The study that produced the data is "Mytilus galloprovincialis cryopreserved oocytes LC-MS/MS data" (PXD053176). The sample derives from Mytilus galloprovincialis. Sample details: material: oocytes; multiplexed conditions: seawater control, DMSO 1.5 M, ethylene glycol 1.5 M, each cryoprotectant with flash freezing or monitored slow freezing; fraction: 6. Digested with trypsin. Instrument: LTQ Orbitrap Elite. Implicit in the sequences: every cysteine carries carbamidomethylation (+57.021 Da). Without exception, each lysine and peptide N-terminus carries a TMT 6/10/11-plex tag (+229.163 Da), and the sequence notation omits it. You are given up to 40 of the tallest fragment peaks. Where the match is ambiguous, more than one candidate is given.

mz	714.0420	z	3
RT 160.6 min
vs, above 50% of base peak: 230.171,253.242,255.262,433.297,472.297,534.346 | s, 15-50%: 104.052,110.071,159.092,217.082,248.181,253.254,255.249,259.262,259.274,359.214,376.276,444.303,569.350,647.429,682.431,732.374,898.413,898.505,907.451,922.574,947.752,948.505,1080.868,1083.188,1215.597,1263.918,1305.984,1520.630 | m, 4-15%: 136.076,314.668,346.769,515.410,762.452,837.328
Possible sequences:
- ELPITDAMDMM(+15.99)LTGK	low, 50%
- ELPITDAMDM(+15.99)MLTGK	very low, 35%
- ELPITDAM(+15.99)DMMLTGK	very low, 15%
The peaks do not settle the modification site.
Protein: Trifunctional enzyme subunit alpha, mitochondrial (MGAL_10B033388, A0A8B6CMG1)
Position in protein: 190-204
Observed mass: 2139.104 Da
Marked peaks under the best match: {"104.052": "imm(M)", "217.082": "internal TD", "230.171": "cleaved tag", "359.214": "b1", "376.276": "y1", "433.297": "y2", "444.303": "a2", "472.297": "b2", "534.346": "y3", "569.350": "b3", "647.429": "y4", "682.431": "b4", "898.505": "b6"}